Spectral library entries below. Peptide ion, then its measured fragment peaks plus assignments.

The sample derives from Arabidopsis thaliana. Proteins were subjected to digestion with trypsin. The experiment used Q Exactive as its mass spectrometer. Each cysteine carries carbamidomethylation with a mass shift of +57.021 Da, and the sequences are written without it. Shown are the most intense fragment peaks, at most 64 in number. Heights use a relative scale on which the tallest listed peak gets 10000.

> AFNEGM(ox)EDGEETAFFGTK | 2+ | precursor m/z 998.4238
120.082 = 7743 "imm F"; 129.103 = 3108 "y1-H2O"; 130.087 = 1991 "y1-NH3"; 138.056 = 693; 147.114 = 2927 "y1"
175.120 = 1980; 191.119 = 5643 "a2"; 197.130 = 2249; 205.065 = 1331 "internal-GM(ox)"; 214.156 = 1932
216.099 = 2079 "internal-NE-CO"; 219.114 = 4349 "b2"; 224.141 = 1261; 225.125 = 688; 226.084 = 1761 "internal-NE-H2O"
228.136 = 1980; 242.151 = 1732; 244.094 = 5163 "internal-NE"; 248.162 = 1445 "y2"; 262.121 = 2282 "internal-FN"
301.117 = 1864 "internal-NEG"; 305.184 = 8089 "y3"; 316.098 = 1296; 333.155 = 2871 "b3"; 339.168 = 5003
356.194 = 1980; 372.225 = 662; 424.259 = 675; 452.252 = 10000 "y4"; 462.199 = 1314 "b4"
585.229 = 822; 599.322 = 7375 "y5"; 626.320 = 1560; 648.306 = 2382; 670.360 = 3701 "y6"
739.415 = 2945; 763.328 = 2085; 771.405 = 4005 "y7"; 852.493 = 758; 900.457 = 4549 "y8"
935.375 = 3806; 989.925 = 2406; 990.414 = 1377; 1029.494 = 1520 "y9"; 1064.414 = 2269
1086.519 = 8268 "y10"; 1151.452 = 5480; 1183.535 = 1200 "y11-H2O"; 1201.548 = 5811 "y11"; 1203.527 = 816
1298.515 = 3381; 1312.588 = 2289 "y12-H2O"; 1313.557 = 675 "y12-NH3"; 1330.591 = 4554 "y12"; 1332.580 = 1563
1413.563 = 4079; 1470.645 = 4136 "y14-CH4SO"; 1477.621 = 656 "y13"; 1528.566 = 3241; 1534.646 = 3782 "y14"
1592.795 = 730; 1599.681 = 1365 "y15-CH4SO"; 1641.653 = 1383; 1755.678 = 1993
Certainty: very high, 99%